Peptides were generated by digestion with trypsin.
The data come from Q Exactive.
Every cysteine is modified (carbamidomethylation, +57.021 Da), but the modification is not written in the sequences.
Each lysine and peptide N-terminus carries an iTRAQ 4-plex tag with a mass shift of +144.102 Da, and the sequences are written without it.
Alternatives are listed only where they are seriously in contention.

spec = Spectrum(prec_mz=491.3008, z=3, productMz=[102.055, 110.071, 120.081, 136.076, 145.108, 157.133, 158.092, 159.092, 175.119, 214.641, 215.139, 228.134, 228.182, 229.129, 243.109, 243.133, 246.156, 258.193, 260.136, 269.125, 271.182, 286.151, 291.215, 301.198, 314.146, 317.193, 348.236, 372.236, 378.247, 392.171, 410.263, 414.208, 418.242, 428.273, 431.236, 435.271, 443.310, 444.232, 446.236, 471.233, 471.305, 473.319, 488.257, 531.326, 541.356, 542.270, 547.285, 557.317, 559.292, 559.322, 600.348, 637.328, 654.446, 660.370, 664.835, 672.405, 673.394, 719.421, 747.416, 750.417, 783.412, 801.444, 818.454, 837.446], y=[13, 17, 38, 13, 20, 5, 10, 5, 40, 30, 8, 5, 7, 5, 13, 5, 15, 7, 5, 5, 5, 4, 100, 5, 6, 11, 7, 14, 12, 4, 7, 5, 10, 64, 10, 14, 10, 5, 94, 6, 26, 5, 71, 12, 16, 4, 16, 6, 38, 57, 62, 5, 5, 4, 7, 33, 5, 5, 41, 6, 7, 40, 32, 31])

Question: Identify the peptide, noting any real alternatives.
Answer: LNVEFALIHK
Probability: 99%

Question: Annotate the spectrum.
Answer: [(102.055, "imm. E"), (110.071, "imm. H"), (120.081, "imm. F"), (145.108, "intact tag"), (214.641, "y2(2+)"), (258.193, "b1"), (271.182, "y3(2+)"), (291.215, "y1"), (372.236, "b2"), (410.263, "y2-H2O"), (428.273, "y2"), (435.271, "internal-ALIH"), (443.310, "a3"), (471.305, "b3"), (541.356, "y3"), (600.348, "b4"), (654.446, "y4"), (719.421, "a5"), (747.416, "b5"), (818.454, "b6")]

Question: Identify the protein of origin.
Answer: Ribose-phosphate pyrophosphokinase 2 (Prps2, Q9CS42), residues 185 to 194.